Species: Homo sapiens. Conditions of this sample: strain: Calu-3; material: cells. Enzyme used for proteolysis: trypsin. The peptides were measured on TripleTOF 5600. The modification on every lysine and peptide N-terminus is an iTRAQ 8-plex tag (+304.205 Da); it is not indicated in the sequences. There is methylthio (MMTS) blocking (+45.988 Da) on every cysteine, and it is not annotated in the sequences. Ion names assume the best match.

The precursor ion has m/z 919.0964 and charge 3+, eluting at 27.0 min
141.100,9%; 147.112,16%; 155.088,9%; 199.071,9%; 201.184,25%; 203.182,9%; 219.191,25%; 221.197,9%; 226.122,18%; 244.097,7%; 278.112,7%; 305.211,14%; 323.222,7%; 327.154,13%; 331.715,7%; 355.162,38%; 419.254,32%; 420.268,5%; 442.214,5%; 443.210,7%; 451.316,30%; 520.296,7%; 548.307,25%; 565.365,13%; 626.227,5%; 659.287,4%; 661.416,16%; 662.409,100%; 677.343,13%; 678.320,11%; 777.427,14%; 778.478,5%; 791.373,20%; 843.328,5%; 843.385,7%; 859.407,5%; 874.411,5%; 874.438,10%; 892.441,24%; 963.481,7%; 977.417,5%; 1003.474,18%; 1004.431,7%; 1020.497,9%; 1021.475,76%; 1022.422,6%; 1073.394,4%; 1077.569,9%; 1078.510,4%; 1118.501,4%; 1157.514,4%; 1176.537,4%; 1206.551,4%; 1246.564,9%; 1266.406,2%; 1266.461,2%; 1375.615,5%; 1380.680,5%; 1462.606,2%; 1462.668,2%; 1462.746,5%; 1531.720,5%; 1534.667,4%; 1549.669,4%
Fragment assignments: 451.316 -> y1 +K, 565.365 -> y2 +N, 662.409 -> y3 +P, 331.715 -> y3++, 777.427 -> y4 +D, 1077.569 -> y7 +NAD, 1380.680 -> y10 +SSE, 419.254 -> b1 +N, 548.307 -> b2 +E, 677.343 -> b3 +E, 791.373 -> b4 +N, 892.441 -> b5 +T, 1021.475 -> b6 +E, 1246.564 -> b9 +PGA, 1375.615 -> b10 +E, 1462.668 -> b11 +S, 1549.669 -> b12 +S, 859.407 -> y14-NH3++, 874.411 -> b5-H2O, 1003.474 -> b6-H2O, 1004.431 -> b6-NH3, 520.296 -> a2, 355.162 -> int(EPGA), 305.211 -> cleaved tag
Top hit: NEENTEPGAESSENADDPNK
Conf.: almost certain
Runners-up: n/a
Chemical formula: C97[13C]14H175N31[15N]2O48 | Calculated monoisotopic mass: 2754.2678 Da | Mass error: -0.1 ppm | Share of listed intensity explained: 61% | Bonds covered: 15 of 19 | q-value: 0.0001 | From protein: Matrin-3 (MATR3, P43243) | Protein positions: 737-756 | Species: Homo sapiens | Precursor neutral mass: 2754.267 Da | Order not fixed by the main ion series: P7-A9, N14-D16